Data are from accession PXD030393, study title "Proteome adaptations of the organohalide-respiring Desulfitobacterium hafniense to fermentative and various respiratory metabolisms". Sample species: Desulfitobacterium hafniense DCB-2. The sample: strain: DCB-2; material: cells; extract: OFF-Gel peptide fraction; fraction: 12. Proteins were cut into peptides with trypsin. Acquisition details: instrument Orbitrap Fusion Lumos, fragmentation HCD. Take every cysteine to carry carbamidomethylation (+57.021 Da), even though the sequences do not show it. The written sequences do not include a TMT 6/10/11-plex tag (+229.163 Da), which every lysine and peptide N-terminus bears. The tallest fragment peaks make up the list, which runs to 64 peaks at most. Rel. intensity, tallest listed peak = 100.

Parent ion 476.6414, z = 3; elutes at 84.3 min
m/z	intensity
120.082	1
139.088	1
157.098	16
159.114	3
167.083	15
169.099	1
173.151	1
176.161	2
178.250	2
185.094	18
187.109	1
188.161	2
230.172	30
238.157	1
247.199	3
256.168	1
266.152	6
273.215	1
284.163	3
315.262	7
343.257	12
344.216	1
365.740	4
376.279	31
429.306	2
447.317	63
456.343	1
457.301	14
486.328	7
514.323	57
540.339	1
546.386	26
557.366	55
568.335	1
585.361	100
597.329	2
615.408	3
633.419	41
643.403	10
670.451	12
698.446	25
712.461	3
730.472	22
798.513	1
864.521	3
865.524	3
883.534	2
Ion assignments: 376.28 is y1 +K | 447.32 is y2 +A | 546.39 is y3 +V | 633.42 is y4 +S | 730.47 is y5 +P | 365.74 is y5 2+ | 343.26 is b1 +I | 457.30 is b2 +N | 514.32 is b3 +G | 585.36 is b4 +A | 698.45 is b5 +I | 615.41 is y4-H2O | 712.46 is y5-H2O | 568.34 is b4-NH3 | 864.52 is b7-H2O | 315.26 is a1 | 429.31 is a2 | 486.33 is a3 | 557.37 is a4 | 670.45 is a5 | 157.10 is int. PS-CO | 159.11 is int. SV-CO | 167.08 is int. PS-H2O | 169.10 is int. SV-H2O | 185.09 is int. PS | 187.11 is int. SV | 266.15 is int. PSV-H2O | 284.16 is int. PSV | 230.17 is cleaved tag
Best hit: INGAIPSVAK
ID confidence: 0.99
Chemical formula: C59[13C]8H116N14[15N]2O17 | Mass error: +7.7 ppm | Matched intensity: 94% | Cleavages seen: 9 of 9 | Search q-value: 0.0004 | Measured neutral mass: 1426.902 Da